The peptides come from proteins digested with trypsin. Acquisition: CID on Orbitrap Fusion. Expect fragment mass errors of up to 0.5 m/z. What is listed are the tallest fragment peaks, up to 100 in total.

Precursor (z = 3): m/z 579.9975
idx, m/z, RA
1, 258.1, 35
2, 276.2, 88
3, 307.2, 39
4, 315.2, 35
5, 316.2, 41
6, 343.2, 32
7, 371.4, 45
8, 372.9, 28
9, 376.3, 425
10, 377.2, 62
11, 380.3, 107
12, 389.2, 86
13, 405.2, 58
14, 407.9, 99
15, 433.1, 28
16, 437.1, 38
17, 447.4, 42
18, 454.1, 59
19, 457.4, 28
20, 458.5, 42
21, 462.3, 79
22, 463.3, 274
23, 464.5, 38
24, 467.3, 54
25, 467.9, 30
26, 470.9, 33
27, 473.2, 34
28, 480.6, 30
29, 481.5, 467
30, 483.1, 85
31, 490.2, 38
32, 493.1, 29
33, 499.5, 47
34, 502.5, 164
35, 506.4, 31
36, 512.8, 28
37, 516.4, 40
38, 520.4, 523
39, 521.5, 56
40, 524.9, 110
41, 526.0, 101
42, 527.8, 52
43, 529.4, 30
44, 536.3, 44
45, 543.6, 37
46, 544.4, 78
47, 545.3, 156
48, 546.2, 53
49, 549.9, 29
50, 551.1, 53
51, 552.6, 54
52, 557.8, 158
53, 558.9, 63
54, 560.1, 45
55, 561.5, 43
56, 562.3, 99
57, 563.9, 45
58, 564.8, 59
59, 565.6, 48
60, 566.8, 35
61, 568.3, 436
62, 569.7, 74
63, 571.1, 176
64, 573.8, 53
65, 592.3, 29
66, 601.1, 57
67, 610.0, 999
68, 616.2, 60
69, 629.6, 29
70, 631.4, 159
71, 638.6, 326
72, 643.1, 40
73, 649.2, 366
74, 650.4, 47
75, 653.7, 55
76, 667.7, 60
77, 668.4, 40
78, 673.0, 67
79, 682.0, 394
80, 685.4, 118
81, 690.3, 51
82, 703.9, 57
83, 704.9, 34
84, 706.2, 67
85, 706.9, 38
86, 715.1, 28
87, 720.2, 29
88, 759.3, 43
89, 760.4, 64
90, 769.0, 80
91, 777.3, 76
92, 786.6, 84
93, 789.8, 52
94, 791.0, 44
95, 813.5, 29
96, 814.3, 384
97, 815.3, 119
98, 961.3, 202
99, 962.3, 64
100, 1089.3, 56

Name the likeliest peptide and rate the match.
[+229.1629]-LTLQEFQEGSK[+229.1629]
Reliability: 0.99
Competing matches: none found

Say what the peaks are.
b8++ (610.0), y3+ (520.4), b6++ (481.5), y1+ (376.3), b10++ (682.0), b5+ (814.3), y4+ (649.2), b9++ (638.6), y2+ (463.3), b6+ (961.3), y4-H2O+ (631.4), b7++ (545.3), b5+ 13C (815.3), b4+ (685.4), y5-H2O++ (380.3), b5++ (407.9), y5++ (389.2), b6+ 13C (962.3), y1+ 13C (377.2), y3+ 13C (521.5), y4+ 13C (650.4), y2+ 13C (464.5), b1+ (343.2), a3+ (529.4)

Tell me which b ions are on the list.
b1, b4, b5, b6, b7, b8, b9 and b10.

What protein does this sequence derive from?
Neuronal calcium sensor 1 (NCS1, P62166), residues 164 to 174.